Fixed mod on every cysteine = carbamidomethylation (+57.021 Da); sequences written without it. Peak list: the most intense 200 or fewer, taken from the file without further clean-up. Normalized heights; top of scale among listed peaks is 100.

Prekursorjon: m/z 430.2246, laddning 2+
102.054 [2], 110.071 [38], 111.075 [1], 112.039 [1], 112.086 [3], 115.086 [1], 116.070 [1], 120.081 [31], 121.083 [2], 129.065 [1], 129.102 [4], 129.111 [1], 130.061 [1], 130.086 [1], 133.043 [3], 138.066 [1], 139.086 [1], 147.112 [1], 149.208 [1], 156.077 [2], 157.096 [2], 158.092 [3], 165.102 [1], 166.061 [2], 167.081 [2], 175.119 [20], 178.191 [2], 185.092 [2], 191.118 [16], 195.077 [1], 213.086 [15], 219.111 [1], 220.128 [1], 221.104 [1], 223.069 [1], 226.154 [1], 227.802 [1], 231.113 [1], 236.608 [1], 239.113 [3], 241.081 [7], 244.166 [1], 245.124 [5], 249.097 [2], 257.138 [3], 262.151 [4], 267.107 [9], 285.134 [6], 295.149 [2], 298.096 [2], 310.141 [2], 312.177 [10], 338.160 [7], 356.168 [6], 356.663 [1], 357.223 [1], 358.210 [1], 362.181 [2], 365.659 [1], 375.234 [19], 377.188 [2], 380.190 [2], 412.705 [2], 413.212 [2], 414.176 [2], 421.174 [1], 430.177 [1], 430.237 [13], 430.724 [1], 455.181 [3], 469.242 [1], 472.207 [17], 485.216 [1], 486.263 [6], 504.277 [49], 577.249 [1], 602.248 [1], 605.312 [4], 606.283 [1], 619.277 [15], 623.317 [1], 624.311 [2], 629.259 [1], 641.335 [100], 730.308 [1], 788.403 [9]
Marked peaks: 102.054 = imm(E); 110.071 = imm(H); 111.075 = imm(H)+i; 112.086 = imm(R-NH3); 120.081 = imm(F); 121.083 = imm(F)+i; 158.092 = y1-NH3; 175.119 = y1; 191.118 = a2; 219.111 = b2; 239.113 = int HE-CO; 245.124 = y2-NH3; 249.097 = int HE-H2O; 257.138 = int FH-CO; 262.151 = y2; 267.107 = int HE; 285.134 = int FH; 338.160 = b3-H2O; 356.168 = b3; 357.223 = y3-H2O; 358.210 = y3-NH3; 362.181 = int HEL-H2O; 375.234 = y3; 380.190 = int HEL; 414.176 = int FHE; 485.216 = b4; 486.263 = y4-H2O; 504.277 = y4; 624.311 = y5-NH3; 641.335 = y5; 788.403 = y6
Peptide call: AFHELSR [high, 99%]
Elemental formula: C38H58N12O11; Precursor error: -0.2 ppm; Cleavages seen: 6 of 6; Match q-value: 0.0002; Order not shown by the fragments: none

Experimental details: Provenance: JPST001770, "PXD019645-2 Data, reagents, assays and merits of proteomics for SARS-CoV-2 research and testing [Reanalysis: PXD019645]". Enzymatic digestion was performed using trypsin. Data were collected on Orbitrap Fusion Lumos.